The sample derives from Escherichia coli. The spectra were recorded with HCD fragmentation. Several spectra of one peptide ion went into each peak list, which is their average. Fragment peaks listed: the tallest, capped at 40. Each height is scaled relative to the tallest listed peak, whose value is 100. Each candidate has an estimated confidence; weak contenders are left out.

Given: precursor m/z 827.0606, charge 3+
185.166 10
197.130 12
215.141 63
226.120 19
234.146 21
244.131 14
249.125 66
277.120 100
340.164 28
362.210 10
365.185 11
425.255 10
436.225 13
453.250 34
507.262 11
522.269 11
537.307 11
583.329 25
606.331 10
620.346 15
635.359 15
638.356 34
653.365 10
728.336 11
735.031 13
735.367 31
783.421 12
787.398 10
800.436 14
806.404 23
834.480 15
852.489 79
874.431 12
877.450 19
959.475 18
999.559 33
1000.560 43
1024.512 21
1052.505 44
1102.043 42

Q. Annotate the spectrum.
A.
234.146: y2 +SK
365.185: y3 +M
436.225: y4 +A
507.262: y5 +A
606.331: y6 +V
735.367: y7 +E
806.404: y8 +A
877.450: y9 +A
1024.512: y10 +F
874.431: y16^2
959.475: y18^2 +GI
1052.505: y20^2 +GE
1102.043: y21^2 +V
735.031: y21^3
277.120: b2 +FE
728.336: b13^2
249.125: a2

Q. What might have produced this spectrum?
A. {"FEVGEGIEKVETDFAAEVAAMSK with a sodium ion in place of a proton (+21.982 Da); the site is not settled": "99%"}